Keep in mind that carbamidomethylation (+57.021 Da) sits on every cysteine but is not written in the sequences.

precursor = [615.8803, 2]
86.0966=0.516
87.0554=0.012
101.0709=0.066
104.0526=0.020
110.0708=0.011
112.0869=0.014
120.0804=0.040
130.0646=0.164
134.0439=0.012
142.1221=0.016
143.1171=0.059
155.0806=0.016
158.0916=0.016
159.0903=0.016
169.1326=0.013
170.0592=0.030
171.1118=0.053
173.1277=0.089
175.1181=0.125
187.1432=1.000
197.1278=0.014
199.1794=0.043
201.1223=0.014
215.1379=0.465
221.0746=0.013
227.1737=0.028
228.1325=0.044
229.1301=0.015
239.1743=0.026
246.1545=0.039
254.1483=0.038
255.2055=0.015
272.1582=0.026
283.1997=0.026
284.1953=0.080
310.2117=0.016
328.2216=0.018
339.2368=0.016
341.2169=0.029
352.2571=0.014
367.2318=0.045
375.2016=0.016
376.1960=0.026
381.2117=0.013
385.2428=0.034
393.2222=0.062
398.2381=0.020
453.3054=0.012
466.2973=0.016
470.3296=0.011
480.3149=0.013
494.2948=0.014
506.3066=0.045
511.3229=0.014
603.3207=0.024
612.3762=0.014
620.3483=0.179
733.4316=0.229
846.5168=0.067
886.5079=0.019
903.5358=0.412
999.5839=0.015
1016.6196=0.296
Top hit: TLLGLLNLFAR
Estimated confidence: firm
Other candidates: none found
Modifications: none | Precursor error: -2.9 ppm | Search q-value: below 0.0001 | Protein: Phenylalanine--tRNA ligase alpha subunit (pheS, A0A0K2G826) | Species: Nitrospira moscoviensis | Observed mass: 1229.746 Da
Annotated peaks:
86.0966: immonium L/I
87.0554: immonium N
112.0869: immonium R-NH3
120.0804: immonium F
143.1171: LG-CO internal
158.0916: y1-NH3
171.1118: LG internal
175.1181: y1
187.1432: a2
197.1278: b2-H2O
199.1794: LL-CO internal
215.1379: b2
227.1737: LL internal
228.1325: LN internal
229.1301: y2-NH3
246.1545: y2
284.1953: LLG internal
310.2117: b3-H2O
328.2216: b3
341.2169: LLN internal
367.2318: b4-H2O
375.2016: NLF internal
376.1960: y3-NH3
385.2428: b4
393.2222: y3
398.2381: GLLN internal
480.3149: b5-H2O
506.3066: y4
603.3207: y5-NH3
620.3483: y5
733.4316: y6
846.5168: y7
886.5079: y8-NH3
903.5358: y8
999.5839: y9-NH3
1016.6196: y9

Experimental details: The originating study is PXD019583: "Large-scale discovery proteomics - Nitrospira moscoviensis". The sample under study is from Nitrospira moscoviensis. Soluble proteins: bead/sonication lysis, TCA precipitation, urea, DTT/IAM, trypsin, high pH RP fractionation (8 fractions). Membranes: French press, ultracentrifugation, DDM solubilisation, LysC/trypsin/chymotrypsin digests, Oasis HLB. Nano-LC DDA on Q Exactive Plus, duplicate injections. Sample details: run type: fraction series; strain: M-1; genome: NZ_CP011801.1; material: cells; medium: NOB mineral salts medium with nitrite; setting: membrane bioreactor, steady state; extract: soluble protein fraction, high pH reversed-phase fractionated; fraction: high pH fraction 8. The sample was digested using trypsin.